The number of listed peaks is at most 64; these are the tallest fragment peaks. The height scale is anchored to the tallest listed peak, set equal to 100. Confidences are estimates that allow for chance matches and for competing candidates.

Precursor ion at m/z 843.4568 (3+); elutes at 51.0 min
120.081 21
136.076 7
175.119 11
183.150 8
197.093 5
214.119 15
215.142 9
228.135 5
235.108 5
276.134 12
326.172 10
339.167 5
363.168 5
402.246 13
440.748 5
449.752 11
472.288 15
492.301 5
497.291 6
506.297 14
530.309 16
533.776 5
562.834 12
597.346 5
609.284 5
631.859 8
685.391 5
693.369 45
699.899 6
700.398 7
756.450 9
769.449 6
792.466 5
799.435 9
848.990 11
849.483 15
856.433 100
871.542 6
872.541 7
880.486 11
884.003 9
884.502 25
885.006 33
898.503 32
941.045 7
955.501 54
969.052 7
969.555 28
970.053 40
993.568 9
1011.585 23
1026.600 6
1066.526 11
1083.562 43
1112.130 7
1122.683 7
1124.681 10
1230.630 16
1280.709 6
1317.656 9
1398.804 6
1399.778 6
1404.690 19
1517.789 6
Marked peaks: 175.119 y1 +R | 402.246 y3 +NL | 530.309 y4 +Q | 693.369 y5 +Y | 856.433 y6 +Y | 955.501 y7 +V | 1083.562 y8 +Q | 1230.630 y9 +F | 1317.656 y10 +S | 1404.690 y11 +S | 1517.789 y12 +L | 685.391 b6 | 799.435 b7 +N | 898.503 b8 +V | 449.752 b8++ | 1011.585 b9 +L | 506.297 b9++ | 1124.681 b10 +L | 562.834 b10++ | 1066.526 y8-NH3 | 533.776 y8-NH3++ | 339.167 b3-H2O | 880.486 b8-H2O | 440.748 b8-H2O++ | 993.568 b9-H2O | 497.291 b9-H2O++ | 597.346 b11-H2O++ | 1280.709 b12-H2O | 215.142 a2 | 214.119 int(NV) | 228.135 int(LN) | 235.108 int(SF) | 276.134 int(FQ) | 363.168 int(SFQ) | 120.081 imm(F) | 136.076 imm(Y)
Ranked matches: {"ELNSKLNVLLSSFQVYYQNLR": 0.99}
PTMs: none
Calculated mass: 2527.3435 Da
Share of listed intensity explained: 66%
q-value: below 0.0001
Species: Cellulophaga lytica
Order taken from the database: E1-L6, N19-L20

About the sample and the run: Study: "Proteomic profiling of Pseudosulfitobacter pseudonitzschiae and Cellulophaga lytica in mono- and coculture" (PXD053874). Species listed for the study: Cellulophaga lytica and Pseudosulfitobacter pseudonitzschiae. The sample: material: cells from agar colonies; medium: RMAR agar (1.2% agar). The digest was prepared with trypsin. Recorded with HCD fragmentation (instrument: Orbitrap Exploris 480).